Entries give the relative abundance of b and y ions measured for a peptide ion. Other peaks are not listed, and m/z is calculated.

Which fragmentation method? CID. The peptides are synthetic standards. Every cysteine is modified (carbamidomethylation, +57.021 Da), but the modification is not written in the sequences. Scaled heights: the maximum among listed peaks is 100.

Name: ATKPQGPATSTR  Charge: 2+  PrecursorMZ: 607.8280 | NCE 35
#1 301.187   2 b3
#2 363.199   1 y3
#3 398.240   2 b4
#4 457.738   12 y9++
#5 521.786   23 y10++
#6 535.283   1 y5
#7 572.309   2 y11++
#8 583.320   2 b6
#9 632.336   7 y6
#10 689.358   11 y7
#11 817.416   4 y8
#12 914.469   100 y9
#13 1042.564   1 y10

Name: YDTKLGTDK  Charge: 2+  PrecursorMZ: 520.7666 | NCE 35
#1 147.113   1 y1
#2 262.140   6 y2
#3 279.098   25 b2
#4 331.198   2 y6++
#5 363.187   5 y3
#6 380.145   6 b3
#7 381.721   100 y7++
#8 420.209   27 y4
#9 439.235   28 y8++
#10 447.714   5 b8++
#11 508.240   11 b4
#12 533.293   44 y5
#13 621.324   10 b5
#14 661.388   16 y6
#15 678.346   3 b6
#16 762.436   64 y7
#17 779.393   3 b7
#18 877.463   15 y8
#19 894.420   16 b8

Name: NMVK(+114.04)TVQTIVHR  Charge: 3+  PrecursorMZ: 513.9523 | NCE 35
#1 175.119   3 y1
#2 246.091   15 b2
#3 262.669   2 y4++
#4 294.152   1 b4++
#5 312.178   6 y2
#6 313.193   4 y5++
#7 344.676   1 b5++
#8 345.159   13 b3
#9 377.222   6 y6++
#10 394.210   2 b6++
#11 411.246   28 y3
#12 426.756   6 y7++
#13 458.239   5 b7++
#14 477.280   18 y8++
#15 524.330   10 y4
#16 565.305   2 b9++
#17 587.297   3 b4
#18 598.349   65 y9++
#19 614.840   2 b10++
#20 625.378   19 y5
#21 647.883   100 y10++
#22 683.369   5 b11++
#23 688.345   6 b5
#24 713.403   20 y11++
#25 753.437   9 y6
#26 787.413   2 b6
#27 915.472   2 b7
#28 953.553   1 y8
#29 1016.519   1 b8

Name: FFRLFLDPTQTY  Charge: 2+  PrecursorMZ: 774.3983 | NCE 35
#1 283.129   8 y2
#2 411.187   3 y3
#3 451.245   10 b3
#4 512.235   1 y4
#5 518.784   2 b8++
#6 564.329   7 b4
#7 569.308   2 b9++
#8 609.288   69 y5
#9 627.330   11 y10++
#10 633.338   17 b10++
#11 683.861   65 b11++
#12 700.864   4 y11++
#13 711.398   14 b5
#14 724.315   40 y6
#15 824.482   62 b6
#16 837.399   9 y7
#17 939.509   100 b7
#18 984.467   5 y8
#19 1036.562   3 b8
#20 1097.551   8 y9
#21 1137.609   13 b9
#22 1253.652   4 y10
#23 1265.668   32 b10
#24 1366.715   1 b11

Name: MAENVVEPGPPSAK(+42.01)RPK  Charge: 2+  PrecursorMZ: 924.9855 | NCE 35
#1 400.267   1 y3
#2 446.170   2 b4
#3 538.814   3 y10++
#4 545.239   8 b5
#5 570.372   1 y4
#6 603.336   1 y11++
#7 641.409   2 y5
#8 644.307   5 b6
#9 652.870   1 y12++
#10 702.404   2 y13++
#11 728.441   4 y6
#12 759.425   9 y14++
#13 773.350   11 b7
#14 803.406   1 b15++
#15 823.947   5 y15++
#16 825.494   3 y7
#17 859.465   3 y16++
#18 979.568   4 y9
#19 1076.621   100 y10
#20 1205.664   21 y11
#21 1304.732   13 y12
#22 1403.801   1 y13
#23 1605.805   3 b15